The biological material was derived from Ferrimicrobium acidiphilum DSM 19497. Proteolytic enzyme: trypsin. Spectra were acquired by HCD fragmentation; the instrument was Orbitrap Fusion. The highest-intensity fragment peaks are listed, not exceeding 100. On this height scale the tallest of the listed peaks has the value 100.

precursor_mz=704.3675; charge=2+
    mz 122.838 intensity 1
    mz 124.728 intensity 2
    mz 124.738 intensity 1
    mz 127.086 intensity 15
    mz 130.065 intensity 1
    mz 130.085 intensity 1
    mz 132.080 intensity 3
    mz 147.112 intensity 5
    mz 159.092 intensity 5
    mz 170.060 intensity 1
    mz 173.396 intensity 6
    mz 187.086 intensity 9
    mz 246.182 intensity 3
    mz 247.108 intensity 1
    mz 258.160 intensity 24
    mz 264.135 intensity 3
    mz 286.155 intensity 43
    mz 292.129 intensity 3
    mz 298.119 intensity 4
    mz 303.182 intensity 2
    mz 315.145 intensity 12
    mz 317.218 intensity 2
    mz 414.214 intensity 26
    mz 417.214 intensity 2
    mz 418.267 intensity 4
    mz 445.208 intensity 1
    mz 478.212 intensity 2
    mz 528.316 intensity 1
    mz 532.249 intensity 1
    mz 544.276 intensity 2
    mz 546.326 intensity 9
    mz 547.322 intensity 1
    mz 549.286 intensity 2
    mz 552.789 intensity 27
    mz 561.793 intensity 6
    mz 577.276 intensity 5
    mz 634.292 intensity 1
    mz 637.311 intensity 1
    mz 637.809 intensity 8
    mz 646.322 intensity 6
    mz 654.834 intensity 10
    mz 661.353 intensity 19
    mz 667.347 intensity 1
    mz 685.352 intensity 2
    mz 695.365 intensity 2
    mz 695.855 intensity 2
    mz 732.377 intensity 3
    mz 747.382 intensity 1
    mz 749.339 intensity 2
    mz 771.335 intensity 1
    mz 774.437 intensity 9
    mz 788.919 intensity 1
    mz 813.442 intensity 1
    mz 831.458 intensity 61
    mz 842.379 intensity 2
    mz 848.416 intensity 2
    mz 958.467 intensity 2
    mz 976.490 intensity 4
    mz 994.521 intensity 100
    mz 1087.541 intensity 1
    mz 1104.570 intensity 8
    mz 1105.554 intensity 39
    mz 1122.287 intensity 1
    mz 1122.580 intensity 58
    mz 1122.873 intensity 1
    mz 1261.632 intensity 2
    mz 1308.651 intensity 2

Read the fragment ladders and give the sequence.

With m/z 704.3675 and charge 2+, the precursor has a neutral mass of 1406.720 Da.

The y series is read from the C-terminus and starts from water plus a proton (19.018):
y1 147.112: +128.094 = K
y2 246.182: +99.070 = V
y3 317.218: +71.036 = A
y4 418.267: +101.049 = T
y5 546.326: +128.059 = Q
y6 661.353: +115.027 = D
y7 774.437: +113.084 = L/I
y8 831.458: +57.021 = G
y9 994.521: +163.063 = Y
y10 1122.580: +128.059 = Q
y11 1308.651: +186.071 = W
Spacing between the final y ion and MH+: 99.08 = V

b ladder as read from the N-terminus, with a proton (1.007) as the base:
b2 286.155: +285.148 = tentatively E + R, or V + W, order unknown
b3 414.214: +128.059 = Q
b4 577.276: +163.062 = Y
b6 747.382: +170.106 = tentatively A + V, or G + L/I, order unknown
b ion 1261.632: +514.250 = a gap, left open
Step from the last b ion to MH+ less water: 128.09 = K

The peptide assignment is VWQYGLDQTAVK, for which the calculated mass is 1406.719 Da. Caveat: nothing in these steps tells L from I.

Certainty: 0.99
Fragment annotation: 147.112 y1, 246.182 y2, 317.218 y3, 418.267 y4, 546.326 y5, 661.353 y6, 774.437 y7, 831.458 y8, 994.521 y9, 1122.580 y10, 561.793 y10^2+, 1308.651 y11, 654.834 y11^2+, 286.155 b2, 414.214 b3, 577.276 b4, 747.382 b6, 1261.632 b11, 130.085 y1-NH3, 528.316 y5-H2O, 813.442 y8-H2O, 1104.570 y10-H2O, 1105.554 y10-NH3, 552.789 y10-H2O^2+, 646.322 y11-NH3^2+, 258.160 a2, 549.286 a4, 695.365 p-H2O^2+, 695.855 p-NH3^2+, 264.135 int. QY-CO, 292.129 int. QY, 315.145 int. WQ, 478.212 int. WQY, 159.092 W immonium